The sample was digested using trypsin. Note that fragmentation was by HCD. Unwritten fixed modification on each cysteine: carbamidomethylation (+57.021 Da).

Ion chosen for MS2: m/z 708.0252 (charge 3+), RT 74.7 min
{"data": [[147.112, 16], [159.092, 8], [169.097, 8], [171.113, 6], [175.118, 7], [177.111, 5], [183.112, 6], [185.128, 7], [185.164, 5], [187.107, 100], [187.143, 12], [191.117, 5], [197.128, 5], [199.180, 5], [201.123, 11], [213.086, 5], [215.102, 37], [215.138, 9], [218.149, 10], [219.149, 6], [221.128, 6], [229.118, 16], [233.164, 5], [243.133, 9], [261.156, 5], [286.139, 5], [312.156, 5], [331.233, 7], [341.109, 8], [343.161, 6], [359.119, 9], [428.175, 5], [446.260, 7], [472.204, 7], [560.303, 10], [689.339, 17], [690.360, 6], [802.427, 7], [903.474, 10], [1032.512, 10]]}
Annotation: y1 +K (147.112); y2 +A (218.149); y3 +L (331.233); y4 +D (446.260); y5 +N (560.303); y6 +E (689.339); y7 +L (802.427); y8 +T (903.474); y9 +E (1032.512); b2 +DV (215.102); y2-NH3 (201.123); a2 (187.107); VA internal (171.113); LA internal (185.128); TL-CO internal (187.143); TL-H2O internal (197.128); TL internal (215.138); LD internal (229.118); LE internal (243.133); LDG internal (286.139); END-H2O internal (341.109); NDL internal (343.161); END internal (359.119); LEND internal (472.204)
Call: DVLDGSSVAFVETLENDLAK (very strong)
Calculated monoisotopic mass: 2121.0477 Da
Mass error: +2.8 ppm
Share of listed intensity explained: 78%
Bonds covered: 10 of 19
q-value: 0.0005
Order taken from the database: D1-V2, L3-V11